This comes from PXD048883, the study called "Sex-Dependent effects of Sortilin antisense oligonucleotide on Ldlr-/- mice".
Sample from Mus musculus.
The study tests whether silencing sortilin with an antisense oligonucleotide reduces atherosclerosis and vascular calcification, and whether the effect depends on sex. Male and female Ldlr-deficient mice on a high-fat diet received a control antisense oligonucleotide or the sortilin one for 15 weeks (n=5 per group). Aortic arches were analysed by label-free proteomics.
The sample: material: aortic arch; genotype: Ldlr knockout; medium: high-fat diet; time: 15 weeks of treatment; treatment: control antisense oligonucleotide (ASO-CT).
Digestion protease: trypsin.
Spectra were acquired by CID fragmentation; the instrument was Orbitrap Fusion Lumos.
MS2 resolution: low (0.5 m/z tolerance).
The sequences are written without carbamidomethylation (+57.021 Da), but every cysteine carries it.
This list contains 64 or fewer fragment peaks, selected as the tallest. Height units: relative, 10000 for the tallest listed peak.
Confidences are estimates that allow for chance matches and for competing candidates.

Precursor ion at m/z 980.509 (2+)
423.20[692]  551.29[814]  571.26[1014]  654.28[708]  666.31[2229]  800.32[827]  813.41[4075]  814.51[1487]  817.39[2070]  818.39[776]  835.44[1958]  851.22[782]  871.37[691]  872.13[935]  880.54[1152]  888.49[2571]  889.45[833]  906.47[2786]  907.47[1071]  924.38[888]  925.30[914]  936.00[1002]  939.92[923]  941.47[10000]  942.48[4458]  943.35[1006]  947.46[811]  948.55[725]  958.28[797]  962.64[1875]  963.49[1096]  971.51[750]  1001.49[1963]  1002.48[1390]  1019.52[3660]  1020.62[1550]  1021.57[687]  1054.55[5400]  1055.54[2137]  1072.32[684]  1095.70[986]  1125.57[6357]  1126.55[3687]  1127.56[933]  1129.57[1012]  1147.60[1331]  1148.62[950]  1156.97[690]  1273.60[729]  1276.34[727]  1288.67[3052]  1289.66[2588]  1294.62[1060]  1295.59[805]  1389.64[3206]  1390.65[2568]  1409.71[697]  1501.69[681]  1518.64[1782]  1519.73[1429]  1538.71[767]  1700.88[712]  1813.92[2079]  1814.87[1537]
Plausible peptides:
1) LSQLETYAIQFDQYIK | 99%
Calculated monoisotopic mass: 1958.9989 Da; Explained intensity: 80%; Species: Mus musculus
Matched peaks: y3 423.20; y4 551.29; b5 571.26; b6-H2O 654.28; y5 666.31; y6 813.41; y6 13C 814.51; b7-H2O 817.39; b7 835.44; y14-H2O++ 871.37; y14++ 880.54; b8-H2O 888.49; b8 906.47; b8 13C 907.47; y7-NH3 or y15++ 924.38; y7 941.47; y7 13C 942.48; prec-H2O++ 971.51; b9-H2O 1001.49; b9 1019.52; b9 13C 1020.62; y8 1054.55; y8 13C 1055.54; y9 1125.57; y9 13C 1126.55; b10-H2O 1129.57; b10 1147.60; b10 13C 1148.62; y10 1288.67; y10 13C 1289.66; b11 1294.62; b11 13C 1295.59; y11 1389.64; y11 13C 1390.65; b12 1409.71; y12-NH3 1501.69; y12 1518.64; b14 1700.88; b15 1813.92; b15 13C 1814.87